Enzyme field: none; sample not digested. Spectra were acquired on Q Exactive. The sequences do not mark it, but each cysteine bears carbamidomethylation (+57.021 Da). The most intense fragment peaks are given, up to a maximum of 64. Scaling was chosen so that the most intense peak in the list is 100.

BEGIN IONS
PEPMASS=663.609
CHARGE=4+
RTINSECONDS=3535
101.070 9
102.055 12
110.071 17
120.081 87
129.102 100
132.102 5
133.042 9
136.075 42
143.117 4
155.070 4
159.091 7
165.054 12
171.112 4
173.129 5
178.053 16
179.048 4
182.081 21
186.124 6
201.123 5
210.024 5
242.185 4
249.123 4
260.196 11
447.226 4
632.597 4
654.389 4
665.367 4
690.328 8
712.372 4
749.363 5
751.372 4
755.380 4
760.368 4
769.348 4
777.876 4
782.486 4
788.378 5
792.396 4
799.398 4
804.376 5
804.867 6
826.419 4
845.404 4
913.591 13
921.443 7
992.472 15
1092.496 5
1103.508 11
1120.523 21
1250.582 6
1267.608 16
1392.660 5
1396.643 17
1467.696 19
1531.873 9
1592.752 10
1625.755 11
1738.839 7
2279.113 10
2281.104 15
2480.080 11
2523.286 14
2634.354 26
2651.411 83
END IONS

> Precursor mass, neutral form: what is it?
Subtract 1.00728 from the m/z and multiply the result by 4: 2650.407 Da.

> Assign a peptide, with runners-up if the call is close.
KDSGRDYVAQFEASALGKQLNLKL
Assignment confidence: 0.99

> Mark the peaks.
101.070 -> Q immonium | 102.055 -> E immonium | 120.081 -> F immonium | 132.102 -> y1 | 136.075 -> Y immonium | 143.117 -> internal VA-28 | 171.112 -> internal VA | 186.124 -> internal GK | 242.185 -> y2-18 | 260.196 -> y2 | 690.328 -> b12-17^2 | 769.348 -> b14-17^2 | 777.876 -> b14^2 | 804.376 -> b7-18 | 804.867 -> b15-17^2 | 913.591 -> y8 | 921.443 -> b8 | 992.472 -> b9 | 1103.508 -> b10-17 | 1120.523 -> b10 | 1250.582 -> b11-17 | 1267.608 -> b11 | 1396.643 -> b12 | 1467.696 -> b13 | 1531.873 -> y14 | 1625.755 -> b15 | 1738.839 -> b16 | 2279.113 -> b21 | 2523.286 -> y23 | 2651.411 -> p

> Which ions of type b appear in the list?
b8, b9, b10, b11, b12, b13, b14, b15, b16 and b21.

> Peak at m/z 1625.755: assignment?
For m/z 1625.755, the assignment is b15: the first 15 residues (KDSGRDYVAQFEASA), charge 1+.

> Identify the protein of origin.
Apolipoprotein A-I (APOA1, P15497, Bos taurus), residues 46 to 69.